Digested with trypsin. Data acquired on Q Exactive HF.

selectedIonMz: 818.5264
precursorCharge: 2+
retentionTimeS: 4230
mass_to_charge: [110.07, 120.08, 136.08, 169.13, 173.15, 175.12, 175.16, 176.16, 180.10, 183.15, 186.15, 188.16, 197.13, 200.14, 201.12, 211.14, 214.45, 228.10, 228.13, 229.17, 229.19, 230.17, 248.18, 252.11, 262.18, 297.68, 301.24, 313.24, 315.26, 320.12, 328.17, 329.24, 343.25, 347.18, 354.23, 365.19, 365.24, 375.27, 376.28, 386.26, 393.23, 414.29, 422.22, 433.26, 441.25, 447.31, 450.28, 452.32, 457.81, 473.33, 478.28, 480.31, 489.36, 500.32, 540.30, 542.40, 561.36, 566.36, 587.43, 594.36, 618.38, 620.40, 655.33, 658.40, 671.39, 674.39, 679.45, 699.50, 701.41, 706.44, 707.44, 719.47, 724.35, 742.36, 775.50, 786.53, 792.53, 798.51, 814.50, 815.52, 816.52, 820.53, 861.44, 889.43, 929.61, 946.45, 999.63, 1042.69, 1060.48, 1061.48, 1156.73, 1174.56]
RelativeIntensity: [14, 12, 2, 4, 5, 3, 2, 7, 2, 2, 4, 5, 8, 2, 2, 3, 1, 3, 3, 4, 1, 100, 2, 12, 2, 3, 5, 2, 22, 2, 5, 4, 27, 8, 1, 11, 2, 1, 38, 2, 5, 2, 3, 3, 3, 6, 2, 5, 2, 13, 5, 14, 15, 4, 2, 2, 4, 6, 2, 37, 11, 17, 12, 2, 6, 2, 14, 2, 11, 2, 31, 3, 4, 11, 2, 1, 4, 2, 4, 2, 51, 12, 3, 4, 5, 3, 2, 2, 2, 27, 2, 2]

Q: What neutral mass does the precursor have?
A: M = (m/z − 1.00728) × 2 = 1635.038 Da.

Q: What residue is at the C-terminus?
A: Lysine, K.

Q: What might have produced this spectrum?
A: [+229.1629]-IHNLIPVMLK[+229.1629]
Posterior probability: 0.99

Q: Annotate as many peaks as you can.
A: imm H 110.07; PV-CO internal 169.13; IP-CO internal 183.15; PV internal 197.13; NL-CO internal 200.14; IP internal 211.14; NL internal 228.13; cleaved tag 230.17; HN internal 252.11; a1 315.26; PVM internal 328.17; b1 343.25; HNL internal 365.19; y1 376.28; IPVM internal 441.25; b6-H2O++ 450.28; a2 452.32; HNLI internal 478.28; b2 480.31; y2 489.36; a3 566.36; b3 594.36; y3 620.40; a4 679.45; b4 707.44; y4 719.47; a5 792.53; y5 816.52; b5 820.53; y6 929.61; y7 1042.69; y8 1156.73
Another precursor seems to contribute: [+229.1629]-YFDSFGDLSSASAIM[+15.9949]GNAK[+229.1629], 3+, precursor 819.08. Ions: y2 447.31; b2 540.30; y3 561.36; y4 618.38; b3 655.33; b4 742.36; b5 889.43; b6 946.45; b7 1061.48; b8 1174.56